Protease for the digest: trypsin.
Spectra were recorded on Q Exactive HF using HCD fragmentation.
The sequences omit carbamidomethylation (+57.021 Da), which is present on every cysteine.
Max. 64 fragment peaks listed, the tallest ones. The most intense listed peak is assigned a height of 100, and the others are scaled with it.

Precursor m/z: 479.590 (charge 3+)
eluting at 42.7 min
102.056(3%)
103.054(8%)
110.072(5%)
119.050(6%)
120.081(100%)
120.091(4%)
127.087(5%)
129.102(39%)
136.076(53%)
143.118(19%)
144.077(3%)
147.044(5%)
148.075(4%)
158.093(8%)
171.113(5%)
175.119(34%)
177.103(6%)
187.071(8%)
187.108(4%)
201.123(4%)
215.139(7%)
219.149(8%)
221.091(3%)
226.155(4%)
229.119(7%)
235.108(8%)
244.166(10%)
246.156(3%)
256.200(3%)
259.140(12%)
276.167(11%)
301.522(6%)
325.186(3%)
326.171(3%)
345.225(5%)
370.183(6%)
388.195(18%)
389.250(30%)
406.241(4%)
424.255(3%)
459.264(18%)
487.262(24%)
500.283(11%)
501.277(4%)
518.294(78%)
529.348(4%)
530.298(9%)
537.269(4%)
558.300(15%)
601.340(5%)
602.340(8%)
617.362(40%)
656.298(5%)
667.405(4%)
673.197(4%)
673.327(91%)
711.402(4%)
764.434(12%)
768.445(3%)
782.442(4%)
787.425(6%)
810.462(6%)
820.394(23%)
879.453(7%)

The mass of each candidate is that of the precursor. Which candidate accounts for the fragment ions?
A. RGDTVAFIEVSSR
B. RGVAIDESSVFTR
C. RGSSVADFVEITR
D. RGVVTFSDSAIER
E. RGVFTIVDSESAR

Selected: C, RGSSVADFVEITR. Matched b and y ions by option: 1 for A, 2 for B, 12 for C, 1 for D and 2 for E.

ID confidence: near certain, 99%
Fragment ions:
  102.056 imm. E
  120.081 imm. F
  143.118 internal VA-CO
  158.093 y1-NH3
  171.113 internal VA
  175.119 y1
  187.071 internal AD
  187.108 internal SV
  201.123 internal VE-CO
  215.139 internal IT
  229.119 internal VE
  259.140 y2-NH3
  276.167 y2
  370.183 b4-H2O
  388.195 b4
  389.250 y3
  487.262 b5
  500.283 y4-H2O
  518.294 y4
  558.300 b6
  617.362 y5
  656.298 b7-NH3
  673.327 b7
  764.434 y6
  820.394 b8
  879.453 y7